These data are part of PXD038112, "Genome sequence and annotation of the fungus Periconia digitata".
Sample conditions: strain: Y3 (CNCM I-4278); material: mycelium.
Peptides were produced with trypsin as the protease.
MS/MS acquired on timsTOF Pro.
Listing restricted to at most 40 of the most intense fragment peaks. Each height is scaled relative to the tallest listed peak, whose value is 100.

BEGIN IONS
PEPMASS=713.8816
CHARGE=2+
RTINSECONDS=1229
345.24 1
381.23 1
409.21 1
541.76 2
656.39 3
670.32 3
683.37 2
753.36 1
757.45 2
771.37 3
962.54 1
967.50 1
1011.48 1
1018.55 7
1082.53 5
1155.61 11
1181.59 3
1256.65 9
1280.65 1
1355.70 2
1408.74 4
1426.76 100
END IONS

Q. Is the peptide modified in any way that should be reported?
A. No, nothing to report.

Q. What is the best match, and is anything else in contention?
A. {"AVTHGGFTPVDVVK": "99%"}

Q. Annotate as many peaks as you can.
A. 345.24 y3, 656.39 y6, 757.45 y7, 1018.55 y10, 1155.61 y11, 1256.65 y12, 1355.70 y13, 409.21 b4, 670.32 b7, 771.37 b8, 967.50 b10, 1082.53 b11, 541.76 b11++, 1181.59 b12, 1280.65 b13, 753.36 b8-H2O, 1426.76 parent

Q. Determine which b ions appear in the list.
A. b4, b7, b8, b10, b11, b12 and b13.

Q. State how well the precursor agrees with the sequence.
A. The deviation from the calculated m/z of 713.8881 is -9.1 ppm.